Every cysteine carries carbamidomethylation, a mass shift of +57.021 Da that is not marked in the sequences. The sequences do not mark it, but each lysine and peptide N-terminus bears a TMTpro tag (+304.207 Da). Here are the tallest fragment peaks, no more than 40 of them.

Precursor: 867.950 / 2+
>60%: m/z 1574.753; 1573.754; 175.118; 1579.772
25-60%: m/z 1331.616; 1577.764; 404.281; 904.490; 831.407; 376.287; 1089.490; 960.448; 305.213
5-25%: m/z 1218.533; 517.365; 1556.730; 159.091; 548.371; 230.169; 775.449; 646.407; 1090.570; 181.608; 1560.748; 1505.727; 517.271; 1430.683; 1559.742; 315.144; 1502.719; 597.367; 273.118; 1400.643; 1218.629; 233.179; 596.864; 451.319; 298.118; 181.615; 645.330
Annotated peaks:
175.118,y1
517.271,y4
645.330,y5
831.407,y6
960.448,y7
1089.490,y8
1218.533,y9
1331.616,y10
404.281,b1
517.365,b2
646.407,b3
775.449,b4
904.490,b5
1090.570,b6
1218.629,b7
273.118,y2-NH3
376.287,a1
315.144,internal WQ
159.091,Imm-W
305.213,cleaved tag
Proposed sequence: VIEEEWQQVDR (confidence 99%)
Formula: C70[13C]7H120N18[15N]2O25 | Theoretical neutral mass: 1733.8909 Da | Bond coverage: 8 of 10 | Protein match: Lamina-associated polypeptide 2, isoform alpha (TMPO, P42166) | Organism: Homo sapiens

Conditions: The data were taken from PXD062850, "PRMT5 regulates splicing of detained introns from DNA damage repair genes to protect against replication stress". Species of origin: Homo sapiens. Sample details: material: Merkel cell carcinoma cells. For digestion, trypsin was used. MS/MS on Orbitrap Eclipse, fragmentation by HCD.